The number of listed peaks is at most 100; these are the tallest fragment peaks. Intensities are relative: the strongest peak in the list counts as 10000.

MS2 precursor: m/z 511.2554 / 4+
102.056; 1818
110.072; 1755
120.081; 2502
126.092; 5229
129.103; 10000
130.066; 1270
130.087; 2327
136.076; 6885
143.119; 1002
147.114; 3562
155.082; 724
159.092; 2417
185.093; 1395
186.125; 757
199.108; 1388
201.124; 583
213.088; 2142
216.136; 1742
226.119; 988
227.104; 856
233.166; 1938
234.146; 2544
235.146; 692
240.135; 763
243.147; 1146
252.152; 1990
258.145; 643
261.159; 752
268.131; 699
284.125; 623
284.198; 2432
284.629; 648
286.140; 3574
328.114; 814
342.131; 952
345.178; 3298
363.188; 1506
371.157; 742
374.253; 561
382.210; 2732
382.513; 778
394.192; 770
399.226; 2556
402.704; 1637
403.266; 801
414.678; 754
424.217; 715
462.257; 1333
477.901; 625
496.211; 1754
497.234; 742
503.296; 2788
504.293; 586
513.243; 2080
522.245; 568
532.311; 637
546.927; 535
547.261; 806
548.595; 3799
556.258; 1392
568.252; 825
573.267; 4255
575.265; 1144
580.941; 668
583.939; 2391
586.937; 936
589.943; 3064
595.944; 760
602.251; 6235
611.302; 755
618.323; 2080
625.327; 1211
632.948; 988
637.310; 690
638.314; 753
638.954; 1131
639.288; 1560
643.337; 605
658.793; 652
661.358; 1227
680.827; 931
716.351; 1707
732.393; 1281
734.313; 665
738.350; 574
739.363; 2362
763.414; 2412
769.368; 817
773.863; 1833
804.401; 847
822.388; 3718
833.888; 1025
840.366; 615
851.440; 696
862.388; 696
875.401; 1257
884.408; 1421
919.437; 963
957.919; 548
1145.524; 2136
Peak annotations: 102.056 [immonium E] | 129.103 [y1-H2O] | 130.087 [y1-NH3] | 147.114 [y1] | 159.092 [immonium W] | 201.124 [y2-NH3] | 243.147 [y4-H2O²⁺] | 252.152 [y4²⁺] | 284.125 [int(PDA)] | 284.198 [b2] | 328.114 [int(DPD)] | 342.131 [int(PED)] | 371.157 [int(PDAS)] | 374.253 [y3] | 382.513 [y9³⁺] | 394.192 [y6-NH3²⁺] | 399.226 [b3] | 402.704 [y6²⁺] | 477.901 [y12³⁺] | 503.296 [y4] | 548.595 [y14³⁺] | 573.267 [y9²⁺] | 586.937 [y15³⁺] | 611.302 [b5] | 618.323 [y5] | 637.310 [y10²⁺] | 680.827 [y11²⁺] | 716.351 [y12²⁺] | 769.368 [b7] | 773.863 [y13²⁺] | 804.401 [y6] | 822.388 [y14²⁺] | 919.437 [y7] | 1145.524 [y9]
Likeliest peptide: [Acetyl]-IKDPDASKPEDWDERAK (prob. 0.99)
Precursor error: +8.4 ppm | Backbone bonds with an ion: 13 of 16 | From protein: Calreticulin (CALR, P27797) | Protein's organism: Homo sapiens | Observed mass: 2040.992 Da

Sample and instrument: Species: Homo sapiens. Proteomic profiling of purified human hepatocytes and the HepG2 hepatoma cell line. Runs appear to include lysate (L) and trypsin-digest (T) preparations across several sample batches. Sample conditions: method: Q Exactive, LC-MS/MS. Digestion of the proteins employed trypsin. Method used for fragmentation: HCD.